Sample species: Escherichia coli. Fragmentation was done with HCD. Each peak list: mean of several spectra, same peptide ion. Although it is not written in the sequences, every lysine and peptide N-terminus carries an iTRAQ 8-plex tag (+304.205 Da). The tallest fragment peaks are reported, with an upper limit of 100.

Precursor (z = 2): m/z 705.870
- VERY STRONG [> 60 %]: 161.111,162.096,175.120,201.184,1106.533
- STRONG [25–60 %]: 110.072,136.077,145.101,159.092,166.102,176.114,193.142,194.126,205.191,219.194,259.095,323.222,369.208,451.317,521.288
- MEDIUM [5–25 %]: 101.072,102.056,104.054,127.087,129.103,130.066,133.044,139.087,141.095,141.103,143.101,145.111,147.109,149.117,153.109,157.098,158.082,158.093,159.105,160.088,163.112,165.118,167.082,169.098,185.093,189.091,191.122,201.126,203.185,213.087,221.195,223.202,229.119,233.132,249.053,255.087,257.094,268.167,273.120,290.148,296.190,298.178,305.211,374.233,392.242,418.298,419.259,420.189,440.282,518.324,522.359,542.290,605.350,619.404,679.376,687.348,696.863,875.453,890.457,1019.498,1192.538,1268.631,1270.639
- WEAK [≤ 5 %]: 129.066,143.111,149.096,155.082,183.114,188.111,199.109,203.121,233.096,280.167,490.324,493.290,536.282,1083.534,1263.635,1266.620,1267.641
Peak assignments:
Imm-E: 102.056
y(1)-NH3: 158.093
Imm-W: 159.092
y(1): 175.120
y(2)-NH3: 273.120
y(2): 290.148
whole tag: 305.211
b(1): 392.242
y(3)-NH3: 420.189
a(2): 493.290
b(2): 521.288
y(4): 536.282
a(3): 679.376
y(6)-NH3: 687.348
precursor-H2O²⁺: 696.863
b(5): 875.453
y(7): 890.457
y(8): 1019.498
Suggested sequence: SEWPAVFDR
Conf.: very high
Mods: only the fixed ones
Calculated monoisotopic mass: 1409.7246 Da
Backbone bonds with an ion: 5 of 8
Species: Escherichia coli
Order taken from the database: W3-A5, V6-F7